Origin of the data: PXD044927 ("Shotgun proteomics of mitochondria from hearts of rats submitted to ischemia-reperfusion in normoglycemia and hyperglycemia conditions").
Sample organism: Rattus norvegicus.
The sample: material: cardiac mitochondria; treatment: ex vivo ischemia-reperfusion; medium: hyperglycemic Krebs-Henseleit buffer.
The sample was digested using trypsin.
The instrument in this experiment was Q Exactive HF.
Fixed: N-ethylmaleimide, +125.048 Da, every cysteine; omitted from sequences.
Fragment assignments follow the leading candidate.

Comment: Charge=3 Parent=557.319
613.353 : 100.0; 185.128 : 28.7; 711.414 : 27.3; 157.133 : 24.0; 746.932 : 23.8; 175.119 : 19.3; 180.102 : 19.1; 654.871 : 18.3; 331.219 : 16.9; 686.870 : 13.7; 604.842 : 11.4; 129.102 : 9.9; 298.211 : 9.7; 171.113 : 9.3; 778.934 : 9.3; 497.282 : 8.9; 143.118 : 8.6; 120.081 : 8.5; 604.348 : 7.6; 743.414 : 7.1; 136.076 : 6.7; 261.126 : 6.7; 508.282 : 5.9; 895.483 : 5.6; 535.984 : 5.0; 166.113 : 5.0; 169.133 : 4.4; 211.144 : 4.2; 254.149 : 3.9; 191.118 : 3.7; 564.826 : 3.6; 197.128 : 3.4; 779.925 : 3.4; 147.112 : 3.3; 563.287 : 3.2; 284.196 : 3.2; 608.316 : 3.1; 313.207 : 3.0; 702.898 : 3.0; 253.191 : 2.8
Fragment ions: 175.12 is y1, 331.22 is y2, 166.11 is y2++, 508.28 is y8++, 564.83 is y9++, 613.35 is y10++, 686.87 is y11++, 743.41 is y12++, 778.93 is y13++, 185.13 is b2, 298.21 is b3, 313.21 is y2-H2O, 604.84 is y10-NH3++, 654.87 is y11-CH4SO++, 711.41 is y12-CH4SO++, 746.93 is y13-CH4SO++, 157.13 is a2, 535.98 is parent-CH4SO+++, 211.14 is int. PL, 261.13 is int. LM(+15.99)
Top hit: IALM(+15.99)PLLQAEKDRR
Conf.: secure, 99%
Calculated monoisotopic mass: 1668.9345 Da
Share of listed intensity explained: 74%
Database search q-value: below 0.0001
Observed mass: 1668.935 Da
Order not fixed by the main ion series: L7-D12